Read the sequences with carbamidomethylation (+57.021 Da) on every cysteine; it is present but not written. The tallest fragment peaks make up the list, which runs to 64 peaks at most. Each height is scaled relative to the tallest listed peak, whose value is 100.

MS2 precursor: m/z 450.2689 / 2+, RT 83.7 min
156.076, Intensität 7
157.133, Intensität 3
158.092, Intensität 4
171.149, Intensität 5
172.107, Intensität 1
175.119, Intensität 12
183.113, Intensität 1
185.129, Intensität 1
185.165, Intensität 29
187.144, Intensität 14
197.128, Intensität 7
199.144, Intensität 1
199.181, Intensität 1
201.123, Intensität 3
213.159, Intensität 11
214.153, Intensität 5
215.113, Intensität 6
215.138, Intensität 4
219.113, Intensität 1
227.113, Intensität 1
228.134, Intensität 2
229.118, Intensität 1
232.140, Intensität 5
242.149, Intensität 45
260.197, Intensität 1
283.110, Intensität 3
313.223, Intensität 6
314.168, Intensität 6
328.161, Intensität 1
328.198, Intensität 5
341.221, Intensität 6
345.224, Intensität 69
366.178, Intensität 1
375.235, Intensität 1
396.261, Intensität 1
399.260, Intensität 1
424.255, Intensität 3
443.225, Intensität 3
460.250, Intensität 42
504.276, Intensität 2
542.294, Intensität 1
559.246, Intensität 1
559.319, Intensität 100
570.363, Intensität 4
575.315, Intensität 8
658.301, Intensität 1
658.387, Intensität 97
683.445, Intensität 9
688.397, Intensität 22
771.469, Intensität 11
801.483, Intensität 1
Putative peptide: GAIVVDLGR [0.99]
Chemical formula: C39H70N12O12 | Theoretical neutral mass: 898.5236 Da | Explained intensity: 82% | Taxon: Bdellovibrio bacteriovorus
Matched peaks: 157.13 is internal AI-CO; 158.09 is y1-NH3; 171.15 is internal VV-CO; 175.12 is y1; 185.13 is internal AI; 185.17 is internal IV-CO; 199.14 is internal VV; 201.12 is internal DL-CO; 213.16 is internal IV; 214.15 is a3; 215.11 is y2-NH3; 229.12 is internal DL; 232.14 is y2; 242.15 is b3; 313.22 is a4; 314.17 is internal VVD; 328.20 is y3-NH3; 341.22 is b4; 345.22 is y3; 443.23 is y4-NH3; 460.25 is y4; 542.29 is y5-NH3; 559.32 is y5; 658.39 is y6; 771.47 is y7

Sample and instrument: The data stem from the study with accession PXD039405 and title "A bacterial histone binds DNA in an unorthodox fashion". Sample conditions: organism: Bdellovibrio bacteriovorus; material: cells; extract: whole cell extract; method: Q Exactive, HCD, 120 min gradient. Peptides were produced with trypsin as the protease. Fragmentation: HCD.